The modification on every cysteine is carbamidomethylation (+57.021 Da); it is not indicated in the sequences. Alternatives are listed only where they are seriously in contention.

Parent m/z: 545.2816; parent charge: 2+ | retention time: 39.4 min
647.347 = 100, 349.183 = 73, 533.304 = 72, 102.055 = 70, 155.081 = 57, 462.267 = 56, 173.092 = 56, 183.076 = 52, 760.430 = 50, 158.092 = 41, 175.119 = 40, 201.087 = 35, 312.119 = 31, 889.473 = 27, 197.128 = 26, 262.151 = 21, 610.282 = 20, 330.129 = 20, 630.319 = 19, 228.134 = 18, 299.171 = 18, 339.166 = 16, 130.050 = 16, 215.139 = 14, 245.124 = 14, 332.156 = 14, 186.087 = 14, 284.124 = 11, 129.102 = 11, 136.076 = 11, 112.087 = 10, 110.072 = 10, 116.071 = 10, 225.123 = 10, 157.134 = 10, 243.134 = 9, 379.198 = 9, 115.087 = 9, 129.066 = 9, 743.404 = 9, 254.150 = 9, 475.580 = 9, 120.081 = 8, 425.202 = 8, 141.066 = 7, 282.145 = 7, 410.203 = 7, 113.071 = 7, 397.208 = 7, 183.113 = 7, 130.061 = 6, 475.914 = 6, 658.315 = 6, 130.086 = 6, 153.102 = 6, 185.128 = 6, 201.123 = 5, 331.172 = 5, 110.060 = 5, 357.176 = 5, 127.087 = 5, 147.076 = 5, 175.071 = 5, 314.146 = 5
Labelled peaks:
y1	175.119
y2	262.151
y3	349.183
y4	462.267
y5	533.304
y6	647.347
y7	760.430
y8	889.473
b2	201.087
b3	330.129
y1-NH3	158.092
y2-NH3	245.124
y3-H2O	331.172
y3-NH3	332.156
y6-NH3	630.319
y7-NH3	743.404
b2-H2O	183.076
b3-H2O	312.119
b4-H2O	425.202
b6-H2O	610.282
a1	102.055
a2	173.092
int. SS-CO	147.076
int. AL-CO	157.134
int. SS	175.071
int. LS-H2O	183.113
int. AL	185.128
int. NA	186.087
int. LS	201.123
int. EL-CO	215.139
int. EL-H2O	225.123
int. LN	228.134
int. EL	243.134
int. LNA	299.171
int. ELN-H2O	339.166
int. ELN	357.176
imm R-NH3	112.087
Proposed peptide: EAELNALSSR (99%)
Mods: none; Elemental formula: C44H76N14O18; Calculated monoisotopic mass: 1088.5462 Da; Mass error: +2.2 ppm; Explained intensity: 78%; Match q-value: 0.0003; Observed mass: 1088.549 Da

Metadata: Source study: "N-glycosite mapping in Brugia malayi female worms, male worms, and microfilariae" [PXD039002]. The sample under study is from Brugia malayi. Conditions of this sample: material: microfilariae; time: microfilariae; treatment: PNGase F deglycosylation in 18O water; extract: total tryptic peptides (no enrichment). Digestion enzyme: trypsin. Measured on Q Exactive (HCD).